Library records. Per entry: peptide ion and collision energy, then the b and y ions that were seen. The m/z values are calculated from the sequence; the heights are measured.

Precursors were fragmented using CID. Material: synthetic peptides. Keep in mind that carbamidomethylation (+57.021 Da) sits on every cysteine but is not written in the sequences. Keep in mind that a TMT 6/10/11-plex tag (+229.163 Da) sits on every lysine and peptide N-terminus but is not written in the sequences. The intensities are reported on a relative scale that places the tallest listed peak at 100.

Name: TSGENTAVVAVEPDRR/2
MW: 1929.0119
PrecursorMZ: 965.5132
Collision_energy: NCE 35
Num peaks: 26
331.220 36 y2
418.250 7 b2
475.271 4 b3
543.300 16 y4
604.314 31 b4
663.860 4 y12²⁺
672.342 2 y5
718.357 16 b5
756.892 4 y14²⁺
800.408 7 y15²⁺
819.405 16 b6
842.448 7 y7
878.457 100 b15²⁺
890.442 33 b7
941.516 7 y8
989.510 47 b8
1040.585 2 y9
1088.578 49 b9
1111.622 4 y10
1159.616 33 b10
1212.670 4 y11
1258.684 40 b11
1326.712 13 y12
1387.727 87 b12
1599.808 82 y15
1755.907 40 b15

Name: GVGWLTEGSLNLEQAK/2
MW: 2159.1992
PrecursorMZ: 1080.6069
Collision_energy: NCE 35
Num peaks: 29
376.276 30 y1
386.260 20 b2
443.282 28 b3
447.313 24 y2
575.371 40 y3
629.361 67 b4
704.414 30 y4
742.445 71 b5
817.498 29 y5
843.493 35 b6
931.541 42 y6
972.535 80 b7
1029.557 24 b8
1044.625 33 y7
1116.589 25 b9
1131.657 25 y8
1188.679 100 y9
1229.673 15 b10
1317.721 38 y10
1343.716 30 b11
1418.769 80 y11
1456.800 22 b12
1531.853 37 y12
1585.842 36 b13
1713.901 18 b14
1717.932 10 y13
1774.954 24 y14
1784.938 16 b15
1874.022 5 y15

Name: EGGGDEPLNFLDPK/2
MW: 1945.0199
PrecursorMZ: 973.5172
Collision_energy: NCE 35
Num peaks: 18
359.213 1 b1
376.276 6 y1
473.328 100 y2
588.355 3 y3
645.304 24 b5
701.440 1 y4
774.347 11 b6
848.508 2 y5
871.399 1 b7
962.551 2 y6
984.484 2 b8
1098.526 4 b9
1172.688 6 y8
1245.595 3 b10
1301.730 10 y9
1358.679 6 b11
1473.779 98 y11
1587.822 1 y13

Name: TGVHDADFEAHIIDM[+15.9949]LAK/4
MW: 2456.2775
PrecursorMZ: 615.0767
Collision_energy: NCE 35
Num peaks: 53
280.702 1 y3²⁺
312.687 4 b4²⁺
331.218 1 b1
354.220 4 y4²⁺
370.200 16 b5²⁺
376.276 41 y1
388.239 2 b2
405.719 8 b6²⁺
411.733 4 y5²⁺
419.579 1 y9³⁺
447.313 43 y2
462.594 2 y10³⁺
463.232 16 b7²⁺
468.275 4 y6²⁺
470.560 35 b11³⁺
487.308 9 b3
508.254 31 b12³⁺
511.616 3 y11³⁺
524.817 7 y7²⁺
536.767 10 b8²⁺
545.949 8 b13³⁺
549.959 4 y12³⁺
560.397 17 y3
573.638 7 y13³⁺
584.291 54 b14³⁺
593.347 27 y8²⁺
601.288 21 b9²⁺
624.367 2 b4
628.865 8 y9²⁺
633.303 100 b15³⁺
636.807 5 b10²⁺
657.666 3 y15³⁺
670.998 17 b16³⁺
693.387 3 y10²⁺
694.677 20 b17³⁺
705.336 13 b11²⁺
707.432 13 y4
709.696 3 y17³⁺
739.394 21 b5
761.878 13 b12²⁺
766.921 16 y11²⁺
810.431 1 b6
818.420 10 b13²⁺
822.459 10 y5
824.434 9 y12²⁺
859.953 9 y13²⁺
875.934 8 b14²⁺
917.466 11 y14²⁺
935.543 6 y6
949.451 22 b15²⁺
1005.993 2 b16²⁺
1072.526 7 b8
1272.606 1 b10

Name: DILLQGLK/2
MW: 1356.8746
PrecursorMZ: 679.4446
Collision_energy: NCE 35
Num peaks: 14
345.197 58 b1
376.276 44 y1
458.281 49 b2
489.360 15 y2
546.381 79 y3
571.365 100 b3
674.440 13 y4
684.449 22 b4
787.524 61 y5
812.508 51 b5
869.529 21 b6
900.608 48 y6
982.613 24 b7
1013.692 27 y7

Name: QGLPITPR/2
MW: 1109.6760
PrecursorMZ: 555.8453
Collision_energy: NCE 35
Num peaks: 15
175.119 8 y1
272.172 13 y2
358.229 28 b1
373.219 5 y3
377.235 1 y7²⁺
415.250 28 b2
486.303 2 y4
528.334 100 b3
583.356 73 y5
625.387 5 b4
696.440 9 y6
738.471 35 b5
753.462 60 y7
839.519 55 b6
936.572 8 b7

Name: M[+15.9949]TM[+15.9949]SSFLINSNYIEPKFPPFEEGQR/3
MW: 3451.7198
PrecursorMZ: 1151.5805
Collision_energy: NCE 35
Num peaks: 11
780.922 100 y11²⁺
845.444 29 y12²⁺
959.458 71 y8
1059.505 14 b7
1106.526 14 y9
1247.642 43 b17²⁺
1482.750 14 b21²⁺
1547.271 14 b22²⁺
1560.837 43 y11
1689.880 14 y12
1892.897 29 b14

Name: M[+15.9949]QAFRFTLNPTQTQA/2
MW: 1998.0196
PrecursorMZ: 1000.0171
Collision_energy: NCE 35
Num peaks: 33
319.161 1 y3
377.206 2 b1
447.220 4 y4
548.267 3 y5
576.301 4 b3
620.839 2 b8²⁺
645.320 49 y6
677.861 7 b9²⁺
712.370 3 y12²⁺
723.370 6 b4
726.387 3 b10²⁺
747.889 6 y13²⁺
759.363 10 y7
776.911 4 b11²⁺
811.918 5 y14²⁺
840.940 27 b12²⁺
872.447 3 y8
879.471 5 b5
891.464 23 b13²⁺
955.493 100 b14²⁺
973.495 5 y9
1026.539 3 b6
1120.563 1 y10
1127.587 4 b7
1240.671 21 b8
1276.664 4 y11
1354.714 55 b9
1423.733 4 y12
1494.770 4 y13
1552.814 4 b11
1622.828 6 y14
1680.873 5 b12
1781.921 2 b13

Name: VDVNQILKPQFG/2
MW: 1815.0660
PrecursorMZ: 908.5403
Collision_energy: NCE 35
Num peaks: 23
329.239 4 b1
444.266 20 b2
448.219 7 y4
459.784 2 y6²⁺
543.334 6 b3
657.377 8 b4
684.934 100 b8²⁺
686.911 1 y10²⁺
733.461 2 b9²⁺
744.425 2 y11²⁺
785.435 19 b5
797.490 25 b10²⁺
805.477 18 y5
871.024 16 b11²⁺
898.520 8 b6
918.561 6 y6
1011.604 15 b7
1031.645 6 y7
1159.704 3 y8
1273.747 7 y9
1368.861 23 b8
1372.815 7 y10
1487.842 5 y11

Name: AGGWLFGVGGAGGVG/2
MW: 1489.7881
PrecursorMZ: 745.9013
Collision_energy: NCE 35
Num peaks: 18
289.151 3 y4
301.207 6 b1
417.209 6 y6
474.231 46 y7
573.299 9 y8
601.330 49 b4
630.321 66 y9
714.414 57 b5
777.389 17 y10
861.482 43 b6
890.473 9 y11
918.503 9 b7
1017.572 100 b8
1074.593 11 b9
1131.615 3 b10
1202.652 14 b11
1259.673 6 b12
1316.695 9 b13

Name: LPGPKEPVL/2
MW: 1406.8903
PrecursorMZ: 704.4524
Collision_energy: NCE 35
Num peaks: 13
328.223 2 y3
343.254 33 b1
456.292 1 y6²⁺
476.323 5 b5²⁺
497.328 2 b3
533.329 44 y8²⁺
540.845 23 b6²⁺
589.371 3 b7²⁺
638.905 24 b8²⁺
911.576 7 y6
968.598 4 y7
1065.651 100 y8
1080.682 3 b6

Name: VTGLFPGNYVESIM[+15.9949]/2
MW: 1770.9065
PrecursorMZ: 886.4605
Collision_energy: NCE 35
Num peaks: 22
279.137 1 y2
329.239 2 b1
366.169 3 y3
430.286 2 b2
487.308 2 b3
495.212 3 y4
594.280 3 y5
600.392 16 b4
747.460 100 b5
757.344 2 y6
844.513 3 b6
871.387 2 y7
901.534 1 b7
1015.577 3 b8
1025.461 53 y9
1172.529 9 y10
1178.641 10 b9
1277.709 10 b10
1406.752 7 b11
1443.682 1 y13
1493.784 3 b12
1606.868 2 b13